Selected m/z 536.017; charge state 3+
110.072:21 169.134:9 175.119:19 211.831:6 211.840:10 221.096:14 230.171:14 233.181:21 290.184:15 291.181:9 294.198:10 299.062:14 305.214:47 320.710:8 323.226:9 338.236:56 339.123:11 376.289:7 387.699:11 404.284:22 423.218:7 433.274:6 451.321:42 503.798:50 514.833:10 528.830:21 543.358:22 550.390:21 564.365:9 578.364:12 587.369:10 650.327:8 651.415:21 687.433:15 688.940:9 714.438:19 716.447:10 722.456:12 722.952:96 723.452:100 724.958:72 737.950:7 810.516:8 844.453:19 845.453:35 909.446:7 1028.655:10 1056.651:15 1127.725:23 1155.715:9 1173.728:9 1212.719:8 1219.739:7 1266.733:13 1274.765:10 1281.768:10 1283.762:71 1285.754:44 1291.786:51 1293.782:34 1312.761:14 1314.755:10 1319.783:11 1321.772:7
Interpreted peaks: y1 +K(+304.21) = 451.321, y2 +V = 550.390, b1 +(+304.21)-V = 404.284, b7 = 1056.651, b7²⁺ = 528.830, b8 +V = 1155.715, b8²⁺ = 578.364, b2-NH3 = 543.358, b3-NH3²⁺ = 320.710, b5-NH3 = 810.516, a1 = 376.289, a7 = 1028.655, a8 = 1127.725, intact tag = 305.214
Possible sequences:
1) (+304.21)-VRPVATQVK(+304.21) | 90%
Chemical formula: C60[13C]14H130N16[15N]4O18
Explained intensity: 20%
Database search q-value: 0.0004
From protein: Treacle protein (Tcof1, O08784)
Observed mass: 1605.029 Da
Residues whose order the peaks leave open: R2-Q7

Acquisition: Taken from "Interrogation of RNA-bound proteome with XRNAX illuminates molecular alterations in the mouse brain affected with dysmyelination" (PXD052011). Material from Mus musculus was analysed. The sample: material: whole brain. Protease: trypsin. Fragmentation: HCD; instrument: Q Exactive HF-X.